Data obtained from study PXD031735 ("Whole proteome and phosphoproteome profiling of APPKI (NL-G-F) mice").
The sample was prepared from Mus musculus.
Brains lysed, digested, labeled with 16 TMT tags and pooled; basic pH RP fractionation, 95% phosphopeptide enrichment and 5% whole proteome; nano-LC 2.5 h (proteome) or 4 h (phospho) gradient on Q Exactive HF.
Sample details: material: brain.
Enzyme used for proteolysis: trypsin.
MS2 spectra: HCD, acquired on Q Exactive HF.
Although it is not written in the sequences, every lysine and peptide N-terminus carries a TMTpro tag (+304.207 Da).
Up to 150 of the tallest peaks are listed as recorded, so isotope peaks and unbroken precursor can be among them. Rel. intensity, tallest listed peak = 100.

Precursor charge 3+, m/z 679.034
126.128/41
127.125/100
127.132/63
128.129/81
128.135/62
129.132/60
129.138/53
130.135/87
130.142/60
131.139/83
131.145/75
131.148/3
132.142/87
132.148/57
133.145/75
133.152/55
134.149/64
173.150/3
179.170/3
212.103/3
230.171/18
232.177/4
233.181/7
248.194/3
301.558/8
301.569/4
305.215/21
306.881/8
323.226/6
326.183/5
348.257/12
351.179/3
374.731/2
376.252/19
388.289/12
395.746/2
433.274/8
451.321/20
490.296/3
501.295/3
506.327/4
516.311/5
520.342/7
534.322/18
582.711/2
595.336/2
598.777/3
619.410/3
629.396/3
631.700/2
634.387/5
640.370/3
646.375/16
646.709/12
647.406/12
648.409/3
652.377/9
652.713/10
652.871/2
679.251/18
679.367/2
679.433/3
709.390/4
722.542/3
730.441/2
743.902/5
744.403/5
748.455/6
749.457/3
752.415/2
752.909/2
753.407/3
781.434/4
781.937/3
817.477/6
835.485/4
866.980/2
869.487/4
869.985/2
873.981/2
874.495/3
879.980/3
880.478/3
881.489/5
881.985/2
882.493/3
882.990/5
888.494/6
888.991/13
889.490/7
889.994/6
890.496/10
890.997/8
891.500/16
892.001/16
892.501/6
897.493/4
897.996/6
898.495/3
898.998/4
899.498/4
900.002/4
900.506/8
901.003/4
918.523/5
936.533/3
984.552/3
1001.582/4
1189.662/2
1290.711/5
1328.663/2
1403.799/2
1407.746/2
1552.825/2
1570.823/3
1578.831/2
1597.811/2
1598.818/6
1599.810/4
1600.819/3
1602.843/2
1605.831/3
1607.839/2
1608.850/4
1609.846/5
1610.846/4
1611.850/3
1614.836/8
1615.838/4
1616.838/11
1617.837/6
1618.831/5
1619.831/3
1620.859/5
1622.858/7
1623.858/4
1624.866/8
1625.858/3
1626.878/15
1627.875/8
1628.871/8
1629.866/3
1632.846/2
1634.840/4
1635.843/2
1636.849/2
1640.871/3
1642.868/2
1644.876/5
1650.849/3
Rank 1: AGTITSTPNRNS(+79.97)K
Conf.: secure, 99%
Monoisotopic mass: 2034.0756 Da
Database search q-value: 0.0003
Protein: Protein phosphatase 1H (Ppm1h, Q3UYC0)
Protein's organism: Mus musculus
Measured neutral mass: 2034.080 Da
Residues whose order the peaks leave open: P8-N11
Matched peaks: {"126.128": "reporter ion", "127.125": "reporter ion", "127.132": "reporter ion", "128.129": "reporter ion", "128.135": "reporter ion", "129.132": "reporter ion", "129.138": "reporter ion", "130.135": "reporter ion", "130.142": "reporter ion", "131.139": "reporter ion", "131.145": "reporter ion", "131.148": "reporter ion", "132.142": "reporter ion", "132.148": "reporter ion", "133.145": "reporter ion", "133.152": "reporter ion", "134.149": "reporter ion", "305.215": "cleaved tag", "348.257": "a1", "376.252": "b1", "395.746": "y4-98^2", "433.274": "b2", "451.321": "y1", "501.295": "y6-98^2", "506.327": "a3", "516.311": "b3-18", "520.342": "y2-98", "534.322": "b3", "595.336": "y8-98^2", "619.410": "a4", "629.396": "b4-18", "634.387": "y3-98", "646.375": "prec-98^3", "646.709": "prec-98^3 isotope", "647.406": "b4", "648.409": "b4 isotope", "709.390": "b11^2", "730.441": "b5-18", "743.902": "b12-98^2", "744.403": "b12-98^2 isotope", "748.455": "b5", "749.457": "b5 isotope", "781.434": "y12-98^2", "781.937": "y12-98^2 isotope", "817.477": "b6-18", "835.485": "b6", "918.523": "b7-18", "936.533": "b7", "1001.582": "y6-98", "1189.662": "y8-98", "1290.711": "y9-98", "1403.799": "y10-98"}